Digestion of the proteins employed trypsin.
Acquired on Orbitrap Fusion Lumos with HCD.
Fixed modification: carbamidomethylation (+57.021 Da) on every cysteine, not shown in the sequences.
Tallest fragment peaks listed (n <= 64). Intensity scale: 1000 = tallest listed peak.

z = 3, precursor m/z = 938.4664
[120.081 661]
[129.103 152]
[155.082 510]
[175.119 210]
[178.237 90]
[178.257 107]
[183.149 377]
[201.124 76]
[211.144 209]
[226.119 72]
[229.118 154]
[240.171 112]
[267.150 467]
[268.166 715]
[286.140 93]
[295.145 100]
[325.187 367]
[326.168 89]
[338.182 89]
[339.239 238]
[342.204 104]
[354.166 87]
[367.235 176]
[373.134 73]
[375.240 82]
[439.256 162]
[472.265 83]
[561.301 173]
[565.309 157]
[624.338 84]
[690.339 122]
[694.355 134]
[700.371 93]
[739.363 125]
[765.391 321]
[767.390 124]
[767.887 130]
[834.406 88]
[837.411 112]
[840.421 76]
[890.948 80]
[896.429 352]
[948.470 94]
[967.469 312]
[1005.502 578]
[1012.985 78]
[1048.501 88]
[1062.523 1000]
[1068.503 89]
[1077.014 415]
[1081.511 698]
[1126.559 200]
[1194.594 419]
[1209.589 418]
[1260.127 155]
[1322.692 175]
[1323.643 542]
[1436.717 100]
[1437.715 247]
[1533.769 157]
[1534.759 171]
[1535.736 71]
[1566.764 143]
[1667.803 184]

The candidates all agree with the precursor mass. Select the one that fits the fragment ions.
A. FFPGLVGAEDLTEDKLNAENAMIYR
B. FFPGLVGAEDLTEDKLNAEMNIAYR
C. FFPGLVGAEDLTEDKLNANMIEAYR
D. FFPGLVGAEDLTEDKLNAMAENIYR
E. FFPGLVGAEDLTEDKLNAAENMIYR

Answer: D (FFPGLVGAEDLTEDKLNAMAENIYR). Count the b and y ions that match: 20 for A, 20 for B, 19 for C, 22 for D and 19 for E.

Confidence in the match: high
Peaks accounted for: y1 175.119 | y2 338.182 | y4 565.309 | y5 694.355 | y6 765.391 | y7 896.429 | y8 967.469 | y9 1081.511 | y10 1194.594 | y11 1322.692 | y12 1437.715 | y13 1566.764 | y14 1667.803 | y14 2+ 834.406 | y15 2+ 890.948 | y16 2+ 948.470 | y17 2+ 1012.985 | y18 2+ 1048.501 | y19 2+ 1077.014 | y20 2+ 1126.559 | y23 2+ 1260.127 | y23 3+ 840.421 | b2 295.145 | y19-NH3 2+ 1068.503 | a2 267.150 | PG internal 155.082 | PGL internal 268.166 | PGLV internal 367.235 | GAED internal 373.134 | Imm-F 120.081
Probably mixed in: LDLPINFGPAFEGESIR, charge 2, m/z 937.99; its peaks: b2 229.118 | b3 342.204 | b4 439.256 | y5 561.301 | y6 690.339 | y7 837.411 | y9 1005.502 | y10 1062.523 | y11 1209.589 | y12 1323.643 | y13 1436.717 | y14 1533.769